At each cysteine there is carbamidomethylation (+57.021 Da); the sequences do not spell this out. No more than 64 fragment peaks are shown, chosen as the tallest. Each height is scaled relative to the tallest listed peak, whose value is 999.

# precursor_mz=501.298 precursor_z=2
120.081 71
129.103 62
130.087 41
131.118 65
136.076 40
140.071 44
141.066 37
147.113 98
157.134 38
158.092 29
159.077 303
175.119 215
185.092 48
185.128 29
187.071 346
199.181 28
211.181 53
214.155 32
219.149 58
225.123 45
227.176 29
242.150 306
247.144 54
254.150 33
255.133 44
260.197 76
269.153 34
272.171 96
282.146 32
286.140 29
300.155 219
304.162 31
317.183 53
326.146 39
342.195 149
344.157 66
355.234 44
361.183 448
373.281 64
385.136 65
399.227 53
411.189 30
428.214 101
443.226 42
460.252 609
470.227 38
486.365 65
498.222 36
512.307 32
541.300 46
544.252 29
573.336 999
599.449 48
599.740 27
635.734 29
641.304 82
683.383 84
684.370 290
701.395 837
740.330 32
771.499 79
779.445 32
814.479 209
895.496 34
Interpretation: ETGDIILIK
ID confidence: 90%
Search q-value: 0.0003
Order taken from the database: E1-T2, G3-D4
Fragment assignments: 147.113: y1 +K, 260.197: y2 +I, 373.281: y3 +L, 486.365: y4 +I, 599.449: y5 +I, 771.499: y7 +GD, 129.103: y1-H2O, 130.087: y1-NH3, 385.136: b4-H2O, 498.222: b5-H2O
Probably co-isolated: DALQLVGER (2+, m/z 500.78): 175.119: y1, 187.071: b2, 300.155: b3, 304.162: y2, 361.183: y3, 428.214: b4, 460.252: y4, 541.300: b5, 573.336: y5, 701.395: y6, 814.479: y7

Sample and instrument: The sample is from Moorella thermoacetica ATCC 39073. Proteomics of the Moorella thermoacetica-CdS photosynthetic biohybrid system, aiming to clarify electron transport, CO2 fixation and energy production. The sample: strain: ATCC 39073. Protease for the digest: trypsin. Instrument and fragmentation method: Orbitrap Fusion Lumos, HCD.